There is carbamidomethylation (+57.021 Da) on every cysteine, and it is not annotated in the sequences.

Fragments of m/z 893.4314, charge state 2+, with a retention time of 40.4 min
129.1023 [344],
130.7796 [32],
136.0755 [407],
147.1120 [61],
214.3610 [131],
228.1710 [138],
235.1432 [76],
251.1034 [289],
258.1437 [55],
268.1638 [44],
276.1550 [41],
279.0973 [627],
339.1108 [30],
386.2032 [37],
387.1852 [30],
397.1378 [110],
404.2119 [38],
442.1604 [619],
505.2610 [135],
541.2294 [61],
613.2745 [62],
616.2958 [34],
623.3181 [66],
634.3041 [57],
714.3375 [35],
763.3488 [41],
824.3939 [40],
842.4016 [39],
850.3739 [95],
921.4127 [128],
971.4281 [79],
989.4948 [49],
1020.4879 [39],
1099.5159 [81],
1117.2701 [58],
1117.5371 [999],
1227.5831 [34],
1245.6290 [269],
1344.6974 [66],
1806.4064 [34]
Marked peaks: y1 (147.1120), y2 (276.1550), y3 (404.2119), y4 (505.2610), y5 (634.3041), y6 (763.3488), y7 (850.3739), y8 (921.4127), y9 (1020.4879), y10 (1117.5371), y11 (1245.6290), y11++ (623.3181), y12 (1344.6974), b2 (279.0973), b3 (442.1604), b4 (541.2294), y1-H2O (129.1023), y2-H2O (258.1437), y3-H2O (386.2032), y3-NH3 (387.1852), y5-H2O (616.2958), y10-H2O (1099.5159), a2 (251.1034), VK internal (228.1710), PVA internal (268.1638), imm. Y (136.0755)
Proposed peptide: DYYVKPVASEETQEK
Match probability: 99%
Modifications: none; Share of listed intensity explained: 86%; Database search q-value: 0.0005; Measured neutral mass: 1784.848 Da; Cleavage: one end was not made by the enzyme; Order not shown by the fragments: D1-Y2

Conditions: The study covers Bos taurus and Mus musculus. Sample details: material: retina serial section; section number: 2. Cleaved with trypsin. Fragmentation: HCD; instrument: Q Exactive HF.